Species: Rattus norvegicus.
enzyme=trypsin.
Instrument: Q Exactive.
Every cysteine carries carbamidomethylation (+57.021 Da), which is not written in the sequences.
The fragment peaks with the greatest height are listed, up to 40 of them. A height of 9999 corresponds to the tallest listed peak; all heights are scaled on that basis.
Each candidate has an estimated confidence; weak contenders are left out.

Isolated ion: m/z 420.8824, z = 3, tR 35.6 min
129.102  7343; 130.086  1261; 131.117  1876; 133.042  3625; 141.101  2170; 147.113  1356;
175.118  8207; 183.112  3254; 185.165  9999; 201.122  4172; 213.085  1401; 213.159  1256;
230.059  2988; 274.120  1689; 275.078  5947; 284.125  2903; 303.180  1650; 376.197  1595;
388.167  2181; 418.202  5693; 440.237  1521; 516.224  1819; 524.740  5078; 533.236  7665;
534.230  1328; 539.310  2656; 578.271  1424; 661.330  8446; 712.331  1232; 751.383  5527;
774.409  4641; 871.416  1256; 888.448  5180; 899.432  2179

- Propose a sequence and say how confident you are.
  VICNLKDNER
Conf.: 0.99

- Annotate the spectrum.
  185.165 -> a2 | 661.330 -> y5 | 175.118 -> y1 | 533.236 -> y4 | 275.078 -> CN internal | 418.202 -> y3 | 888.448 -> y7 | 524.740 -> y8^2 | 774.409 -> y6 | 133.042 -> immonium C(cam) | 516.224 -> y8-NH3^2 | 274.120 -> IC internal | 213.159 -> b2 | 871.416 -> y7-NH3

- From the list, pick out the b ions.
  b2.

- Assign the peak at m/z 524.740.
  The peak at m/z 524.740 is the ion y8^2, which here means the last 8 residues (CNLKDNER), charge 2+.

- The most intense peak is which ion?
  The peak at m/z 185.165 belongs to a2, i.e. the first 2 residues (VI), charge 1+, minus CO.

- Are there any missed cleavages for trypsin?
  Yes, 1; the enzyme did not cut after K6.